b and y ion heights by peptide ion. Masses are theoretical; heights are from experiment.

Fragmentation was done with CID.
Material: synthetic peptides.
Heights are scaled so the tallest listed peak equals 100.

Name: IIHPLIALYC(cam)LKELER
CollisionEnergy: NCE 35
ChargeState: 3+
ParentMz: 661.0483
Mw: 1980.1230
mzs: [209.126,227.175,231.147,304.162,344.231,364.234,379.750,394.237,417.246,436.292,461.287,474.253,546.288,555.784,574.371,597.839,612.326,647.845,654.381,674.383,687.455,704.387,718.428,758.492,760.929,782.950,787.467,809.455,839.492,871.576,877.985,904.013,934.527,947.498,1034.640,1110.561,1194.670,1223.645,1294.682,1307.754,1520.850,1617.903]
intensities: [1,1,1,1,1,15,1,1,1,1,1,1,3,2,1,4,1,3,1,2,1,3,1,1,6,1,1,100,1,4,26,2,1,2,1,2,1,1,1,1,1,1]
ion: ["y3++","b2","b4++","y2","b6++","b3","b7++","y6++","y3","b8++","b4","y7++","y4","y8++","b5","b10++","y9++","y10++","b11++","y5","b6","y11++","b12++","b7","y12++","b13++","y6","y13++","b14++","b8","y14++","b15++","y15++","y7","b9","y8","b10","y9","y10","b11","y12","y13"]

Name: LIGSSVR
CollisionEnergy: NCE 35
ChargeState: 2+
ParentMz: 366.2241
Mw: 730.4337
mzs: [175.119,227.175,253.140,274.187,284.197,309.682,361.219,371.229,448.251,458.261,505.273,557.329,618.357]
intensities: [1,35,1,1,1,1,1,1,2,1,100,1,2]
ion: ["y1","b2","y5++","y2","b3","y6++","y3","b4","y4","b5","y5","b6","y6"]

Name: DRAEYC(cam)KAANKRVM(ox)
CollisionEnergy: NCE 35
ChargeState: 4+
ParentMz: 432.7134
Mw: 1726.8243
mzs: [166.053,172.090,211.115,236.611,245.471,265.122,269.150,272.135,275.163,308.473,311.848,318.143,332.152,332.184,343.172,355.831,365.192,367.703,393.845,403.221,421.223,436.544,462.206,467.269,472.215,486.239,488.577,497.724,521.600,533.243,538.273,547.284,549.318,590.264,628.816,635.278,654.312,663.361,693.337,728.855,732.362,734.398,795.309,805.435,923.404,933.530,994.441,1065.478,1179.521]
intensities: [11,1,1,3,1,11,2,9,1,1,4,5,14,14,10,4,12,11,10,52,43,2,5,70,100,10,33,33,41,25,6,59,13,6,11,27,4,5,1,1,1,3,15,4,2,1,1,1,1]
ion: ["y1","b3++","y3++","b4++","y6+++","y2","y7+++","b2","y4++","b7+++","y8+++","b5++","b8+++","y5++","b3","b9+++","y9+++","y6++","b10+++","y7++","y3","b11+++","b7++","y8++","b4","y12+++","b12+++","b8++","b13+++","b9++","y13+++","y9++","y4","b10++","y10++","b5","b11++","y5","y11++","y12++","b12++","y6","b6","y7","b7","y8","b8","b9","b10"]

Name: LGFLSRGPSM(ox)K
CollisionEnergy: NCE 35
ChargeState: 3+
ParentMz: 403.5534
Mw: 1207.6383
mzs: [147.113,171.113,239.620,294.148,318.181,337.703,346.181,366.214,381.180,389.697,414.740,431.265,446.239,458.256,518.297,519.774,535.254,548.284,674.398,691.356,731.420,778.388,828.473,891.472]
intensities: [1,9,1,1,5,2,1,1,1,18,1,1,17,1,1,49,10,100,1,1,1,1,1,1]
ion: ["y1","b2","y4++","y2","b3","b6++","y6++","b7++","y3","y7++","b8++","b4","y8++","b9++","b5","y9++","y5","y10++","b6","y6","b7","y7","b8","y8"]

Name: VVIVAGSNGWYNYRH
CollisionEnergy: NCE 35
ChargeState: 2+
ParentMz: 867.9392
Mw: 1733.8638
mzs: [312.178,312.228,411.297,475.241,482.334,498.228,539.355,555.249,589.284,626.387,627.276,662.794,712.329,740.430,752.347,768.871,790.404,797.452,818.405]
intensities: [26,26,11,20,11,6,9,3,37,12,6,42,75,11,49,100,11,22,17]
ion: ["y2","b3","b4","y3","b5","y7++","b6","y8++","y4","b7","y10++","y11++","y12++","b8","y5","y13++","b14++","b9","y14++"]

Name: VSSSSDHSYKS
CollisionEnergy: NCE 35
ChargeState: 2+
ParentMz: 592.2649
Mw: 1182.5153
mzs: [187.108,234.145,274.140,311.153,350.648,361.172,394.164,397.208,412.183,448.204,455.699,475.696,484.240,499.215,539.744,542.731,563.231,621.299,700.290,736.326,787.322,823.358,910.390,950.385,997.422,1078.480,1084.454]
intensities: [3,4,1,1,1,1,2,3,3,5,4,2,11,34,100,32,13,7,7,4,7,5,9,19,11,5,2]
ion: ["b2","y2","b3","y5++","b7++","b4","b8++","y3","y7++","b5","y8++","b9++","y4","y9++","b10++","y10++","b6","y5","b7","y6","b8","y7","y8","b9","y9","b10","y10"]

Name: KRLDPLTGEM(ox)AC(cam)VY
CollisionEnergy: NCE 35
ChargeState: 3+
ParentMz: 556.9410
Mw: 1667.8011
mzs: [182.081,257.161,281.150,285.203,305.687,362.229,398.287,412.753,441.180,441.264,505.785,512.217,513.314,579.303,610.367,614.821,659.253,694.837,723.451,744.371,770.860,845.317,881.520,946.365,1010.563,1059.448,1156.501,1157.598,1228.635]
intensities: [7,1,2,1,1,1,1,1,1,1,1,1,1,1,1,2,1,11,1,100,1,1,1,1,1,1,1,1,1]
ion: ["y1","b4++","y2","b2","b5++","b6++","b3","b7++","y3","b8++","b9++","y4","b4","b10++","b5","b11++","y5","b12++","b6","b13++","y13++","y7","b8","y8","b9","y9","y10","b10","b11"]

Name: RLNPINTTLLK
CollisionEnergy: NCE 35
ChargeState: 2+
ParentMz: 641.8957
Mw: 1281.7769
mzs: [260.197,270.192,288.192,297.690,354.711,373.281,384.235,401.755,405.235,450.282,455.759,474.329,481.288,507.303,512.301,563.845,568.843,575.376,594.372,689.419,708.415,802.503,809.463,899.556,910.510,1013.599,1023.595,1126.683,1136.679]
intensities: [22,2,1,6,5,10,19,1,5,1,5,7,3,1,5,1,3,7,28,8,21,1,9,10,39,3,100,5,73]
ion: ["y2","b2","y5++","b5++","b6++","y3","b3","y7++","b7++","y8++","b8++","y4","b4","y9++","b9++","y10++","b10++","y5","b5","y6","b6","y7","b7","y8","b8","y9","b9","y10","b10"]

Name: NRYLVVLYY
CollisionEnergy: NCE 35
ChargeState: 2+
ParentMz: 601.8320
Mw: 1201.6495
mzs: [182.081,271.151,345.145,373.221,429.763,434.215,458.229,511.295,544.811,547.299,557.297,646.367,656.365,745.436,769.449,858.520,932.513,1021.583,1088.614]
intensities: [3,1,34,1,16,1,16,100,1,4,17,23,2,32,1,50,1,13,1]
ion: ["y1","b2","y2","b6++","b7++","b3","y3","b8++","y8++","b4","y4","b5","y5","b6","y6","b7","y7","b8","y8"]

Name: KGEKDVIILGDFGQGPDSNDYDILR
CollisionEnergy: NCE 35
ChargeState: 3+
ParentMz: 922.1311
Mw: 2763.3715
mzs: [279.648,288.203,315.166,329.182,340.192,401.287,442.266,443.261,454.727,498.243,516.314,527.319,558.288,584.832,604.283,632.794,657.357,658.366,679.377,686.877,696.823,725.334,750.906,770.441,779.417,794.404,798.868,827.944,856.382,883.525,884.892,885.457,908.447,941.434,985.995,995.479,996.609,997.976,1043.508,1053.630,1054.518,1104.053,1110.506,1125.040,1161.566,1168.657,1182.553,1207.559,1225.614,1239.095,1264.580,1295.637,1315.726,1318.646,1372.747,1392.639,1449.661,1500.806,1557.827,1596.729,1654.880,1711.756,1768.777,1769.907,1881.861]
intensities: [1,8,1,4,3,21,5,9,1,6,21,4,6,10,24,47,36,19,43,4,12,23,71,45,39,32,33,14,21,58,59,100,44,24,14,48,72,48,30,20,19,3,17,31,12,44,51,77,13,12,97,36,23,13,12,5,17,16,6,6,1,1,4,3,1]
ion: ["b5++","y2","b3","b6++","y5++","y3","b8++","b4","y7++","y8++","y4","b10++","b5","b11++","y10++","y11++","b6","b12++","y5","b13++","y12++","y13++","b14++","b7","b15++","y6","y14++","b16++","y15++","b8","y16++","b17++","y7","y17++","b19++","y8","b9","y18++","b20++","b10","y19++","y20++","y9","b21++","y21++","b11","b22++","y10","y22++","b23++","y11","b24++","b12","y24++","b13","y12","y13","b14","b15","y14","b16","y15","y16","b17","y17"]

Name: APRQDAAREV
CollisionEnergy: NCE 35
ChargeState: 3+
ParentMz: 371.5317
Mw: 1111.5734
mzs: [118.086,163.103,169.097,202.119,227.132,237.637,247.129,273.156,284.646,320.164,325.198,330.669,355.683,394.698,403.230,433.733,453.257,472.749,474.267,498.254,521.275,545.304,568.284,639.321,660.331,788.390,866.459]
intensities: [1,1,2,1,5,4,1,8,49,72,1,2,12,1,16,4,3,31,100,24,60,20,11,3,4,1,1]
ion: ["y1","b3++","b2","y3++","b4++","y4++","y2","y5++","b5++","b6++","b3","y6++","b7++","y7++","y3","b8++","b4","y8++","y4","b9++","y9++","y5","b5","b6","y6","y7","b8"]

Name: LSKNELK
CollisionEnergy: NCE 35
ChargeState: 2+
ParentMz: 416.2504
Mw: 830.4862
mzs: [147.113,201.123,222.134,252.145,260.197,286.656,316.192,329.218,343.198,359.708,443.261,503.282,572.304,631.377,685.388,718.409]
intensities: [19,14,1,1,100,1,29,10,3,64,4,44,87,62,35,55]
ion: ["y1","b2","b4++","y4++","y2","b5++","y5++","b3","b6++","y6++","b4","y4","b5","y5","b6","y6"]